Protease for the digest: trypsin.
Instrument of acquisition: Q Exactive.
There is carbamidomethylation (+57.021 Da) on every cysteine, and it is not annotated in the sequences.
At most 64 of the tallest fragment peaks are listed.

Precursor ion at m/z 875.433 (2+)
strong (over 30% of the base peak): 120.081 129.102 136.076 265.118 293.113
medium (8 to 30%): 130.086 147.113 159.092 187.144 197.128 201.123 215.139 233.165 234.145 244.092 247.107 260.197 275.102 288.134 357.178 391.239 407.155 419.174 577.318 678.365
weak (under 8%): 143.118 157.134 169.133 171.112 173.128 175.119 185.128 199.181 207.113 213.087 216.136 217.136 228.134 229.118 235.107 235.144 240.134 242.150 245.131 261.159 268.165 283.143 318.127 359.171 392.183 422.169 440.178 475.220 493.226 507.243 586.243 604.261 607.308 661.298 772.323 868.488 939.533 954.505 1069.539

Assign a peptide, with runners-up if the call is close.
EYFIQDYITWMIK (secure)

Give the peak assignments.
120.081 → imm F
129.102 → y1-18
130.086 → y1-17
136.076 → imm Y
147.113 → y1
159.092 → imm W
187.144 → IT-28 internal
197.128 → IT-18 internal
215.139 → IT internal
217.136 → MI-28 internal
233.165 → FI-28 internal
242.150 → IQ internal
244.092 → QD internal
245.131 → MI internal
260.197 → y2
261.159 → FI internal
265.118 → a2
275.102 → b2-18
288.134 → TW internal
293.113 → b2
318.127 → WM internal
357.178 → IQD internal
391.239 → y3
392.183 → DYI internal
407.155 → QDY internal
419.174 → TWM internal
422.169 → b3-18
440.178 → b3
493.226 → DYIT internal
577.318 → y4
678.365 → y5
954.505 → y7
1069.539 → y8

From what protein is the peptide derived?
Uncharacterized protein (TDE_2751, Q73J25), residues 449 to 461.